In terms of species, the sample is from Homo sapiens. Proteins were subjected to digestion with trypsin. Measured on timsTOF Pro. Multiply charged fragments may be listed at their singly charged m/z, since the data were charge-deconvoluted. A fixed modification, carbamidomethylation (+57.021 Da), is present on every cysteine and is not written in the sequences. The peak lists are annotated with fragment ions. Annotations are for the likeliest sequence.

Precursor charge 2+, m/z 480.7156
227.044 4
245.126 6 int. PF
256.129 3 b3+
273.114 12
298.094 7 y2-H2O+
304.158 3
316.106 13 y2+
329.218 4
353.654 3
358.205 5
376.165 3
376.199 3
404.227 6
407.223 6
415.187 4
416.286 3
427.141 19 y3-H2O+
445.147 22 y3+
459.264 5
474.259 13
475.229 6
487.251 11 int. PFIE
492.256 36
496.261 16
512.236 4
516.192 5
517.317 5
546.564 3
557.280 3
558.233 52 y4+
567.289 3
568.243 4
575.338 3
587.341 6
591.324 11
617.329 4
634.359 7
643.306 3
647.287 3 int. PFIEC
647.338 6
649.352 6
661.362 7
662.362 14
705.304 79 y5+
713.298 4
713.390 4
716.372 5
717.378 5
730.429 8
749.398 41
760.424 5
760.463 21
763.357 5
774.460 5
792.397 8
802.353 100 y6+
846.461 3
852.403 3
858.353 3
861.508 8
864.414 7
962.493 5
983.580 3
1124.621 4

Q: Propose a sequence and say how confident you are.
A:
* SAPFIECH: 99%

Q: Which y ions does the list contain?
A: y2, y3, y4, y5 and y6.

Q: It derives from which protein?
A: Collagen alpha-1(IV) chain (COL4A1, P02462), residues 1610 to 1617; the same sequence is also encoded elsewhere (other genes: 1).

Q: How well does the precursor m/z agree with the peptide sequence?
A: The theoretical value, m/z 480.7158, yields a relative error of -0.5 ppm.

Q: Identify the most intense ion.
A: m/z 802.353 is labelled y6+, which refers to the last 6 residues (PFIECH), charge 1+.